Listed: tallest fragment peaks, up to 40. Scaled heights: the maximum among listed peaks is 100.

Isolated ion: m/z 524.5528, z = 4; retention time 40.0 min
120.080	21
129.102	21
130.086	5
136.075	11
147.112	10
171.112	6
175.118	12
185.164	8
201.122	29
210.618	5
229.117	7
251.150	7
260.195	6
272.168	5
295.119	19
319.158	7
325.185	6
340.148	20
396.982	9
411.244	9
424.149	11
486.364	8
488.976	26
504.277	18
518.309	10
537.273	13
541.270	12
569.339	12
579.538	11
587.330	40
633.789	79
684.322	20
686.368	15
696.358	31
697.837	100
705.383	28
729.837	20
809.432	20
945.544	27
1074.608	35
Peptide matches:
  DLKPQNLLVEDSKELIIK	90%
Modifications: none
Monoisotopic mass: 2094.1936 Da
Precursor mass error: -5.5 ppm
Intensity explained: 33%
Precursor neutral mass: 2094.182 Da
Order taken from the database: D1-L2, K3-N6, D11-E14
Assignments:
147.112	y1 +K
260.195	y2 +I
486.364	y4 +LI
945.544	y8
1074.608	y9 +E
587.330	y10^2 +V
229.117	b2 +DL
696.358	b6
809.432	b7 +L
537.273	b14^3
129.102	y1-H2O
130.086	y1-NH3
201.122	a2

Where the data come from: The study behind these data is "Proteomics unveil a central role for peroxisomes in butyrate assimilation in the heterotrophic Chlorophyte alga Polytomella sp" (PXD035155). The biological source of the sample is Polytomella sp. SAG 198.80. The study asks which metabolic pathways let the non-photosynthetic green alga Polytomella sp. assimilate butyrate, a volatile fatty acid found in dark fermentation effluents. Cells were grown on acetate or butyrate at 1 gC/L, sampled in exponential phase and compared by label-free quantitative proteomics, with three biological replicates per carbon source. Sample conditions: strain: SAG 198.80; material: cells; medium: HAP medium with acetate (1 gC/L); time: exponential growth phase. Digested with trypsin. Spectra from Q Exactive HF.